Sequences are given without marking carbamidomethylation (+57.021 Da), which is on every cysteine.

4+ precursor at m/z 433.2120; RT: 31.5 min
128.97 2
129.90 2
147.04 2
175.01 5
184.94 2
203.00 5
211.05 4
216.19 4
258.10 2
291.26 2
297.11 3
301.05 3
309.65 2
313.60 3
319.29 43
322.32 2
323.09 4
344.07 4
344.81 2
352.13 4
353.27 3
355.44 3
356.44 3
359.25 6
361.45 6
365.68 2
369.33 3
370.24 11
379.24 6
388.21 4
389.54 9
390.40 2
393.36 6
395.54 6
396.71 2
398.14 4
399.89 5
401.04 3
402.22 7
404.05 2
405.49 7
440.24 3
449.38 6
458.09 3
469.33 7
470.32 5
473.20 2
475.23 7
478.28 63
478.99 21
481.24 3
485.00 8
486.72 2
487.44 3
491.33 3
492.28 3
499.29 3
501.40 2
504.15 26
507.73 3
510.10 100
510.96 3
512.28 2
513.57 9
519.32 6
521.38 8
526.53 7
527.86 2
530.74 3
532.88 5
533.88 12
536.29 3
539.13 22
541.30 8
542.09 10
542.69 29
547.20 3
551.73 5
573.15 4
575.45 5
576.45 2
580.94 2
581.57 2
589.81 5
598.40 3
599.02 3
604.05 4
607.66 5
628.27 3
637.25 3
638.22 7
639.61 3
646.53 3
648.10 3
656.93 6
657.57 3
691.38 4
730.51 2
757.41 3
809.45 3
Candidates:
1. DSSKVEEPQKDQPDK - firm, 99%
Modifications: none
Molecular formula: C71H116N20O30
Error: +1.3 ppm
Explained intensity: 45%
Backbone bonds with an ion: 6 of 14
Neutral mass: 1728.819 Da
Order taken from the database: S3-E6, P8-Q12, P13-D14
Assigned peaks:
m/z 147.04: y1
m/z 359.25: y3
m/z 478.28: y8(2+)
m/z 319.29: y8(3+)
m/z 542.69: y9(2+)
m/z 510.10: y13(3+)
m/z 539.13: y14(3+)
m/z 203.00: b2
m/z 533.88: y9-18(2+)
m/z 504.15: y13-18(3+)

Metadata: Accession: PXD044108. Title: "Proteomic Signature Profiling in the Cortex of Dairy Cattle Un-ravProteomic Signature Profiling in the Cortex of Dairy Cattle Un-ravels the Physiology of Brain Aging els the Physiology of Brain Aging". Sample origin: Bos taurus. Recorded for this sample: material: brain cortex; health: healthy; treatment: aged (16-24 years). Proteins were digested with trypsin. Fragment spectra were generated by CID and measured on LTQ Orbitrap. Fragment m/z values are accurate only to about 0.5.